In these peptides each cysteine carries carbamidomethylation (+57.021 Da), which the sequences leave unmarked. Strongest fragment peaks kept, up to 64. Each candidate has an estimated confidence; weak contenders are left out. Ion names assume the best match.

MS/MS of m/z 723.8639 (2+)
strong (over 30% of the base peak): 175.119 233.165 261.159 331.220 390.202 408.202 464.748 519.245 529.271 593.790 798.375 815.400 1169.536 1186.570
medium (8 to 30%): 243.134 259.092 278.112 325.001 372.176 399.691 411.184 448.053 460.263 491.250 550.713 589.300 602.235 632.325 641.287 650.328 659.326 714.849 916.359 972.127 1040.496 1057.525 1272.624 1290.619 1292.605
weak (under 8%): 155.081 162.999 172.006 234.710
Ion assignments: 175.119 is y1 +R, 331.220 is y2 +R, 460.263 is y3 +E, 589.300 is y4 +E, 815.400 is y6 +PE, 408.202 is y6²⁺, 464.748 is y7²⁺ +I, 1057.525 is y8 +E, 529.271 is y8²⁺, 1186.570 is y9 +E, 593.790 is y9²⁺, 650.328 is y10²⁺ +I, 261.159 is b2 +FI, 390.202 is b3 +E, 519.245 is b4 +E, 632.325 is b5 +I, 798.375 is y6-NH3, 399.691 is y6-NH3²⁺, 1040.496 is y8-NH3, 1169.536 is y9-NH3, 233.165 is a2, 491.250 is a4, 243.134 is internal IE, 259.092 is internal EE, 372.176 is internal IEE, 641.287 is internal PEEER
Proposed peptide: FIEEIPEEERR
P(correct): 0.99
Calculated monoisotopic mass: 1445.7151 Da
Error: -1.3 ppm
Matched intensity: 85%
Bond coverage: 9 of 10
Protein match: Putative L-lysine 2,3-aminomutase aq_1632 (aq_1632, O67554)
Precursor neutral mass: 1445.713 Da
Residues whose order the peaks leave open: P6-E7

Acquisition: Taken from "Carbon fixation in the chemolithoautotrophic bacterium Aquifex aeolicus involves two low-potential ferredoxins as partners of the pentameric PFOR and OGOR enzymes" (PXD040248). The sample analysed here came from Aquifex aeolicus. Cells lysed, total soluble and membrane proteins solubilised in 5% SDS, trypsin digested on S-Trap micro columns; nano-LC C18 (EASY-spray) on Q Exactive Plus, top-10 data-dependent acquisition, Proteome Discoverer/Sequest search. Experimental condition: strain: VF5; material: cells; medium: SME mineral medium with thiosulfate under H2/CO2; time: late exponential phase; extract: total protein extract (5% SDS), S-Trap digestion. The sample was digested using trypsin. Fragment ions were generated by HCD.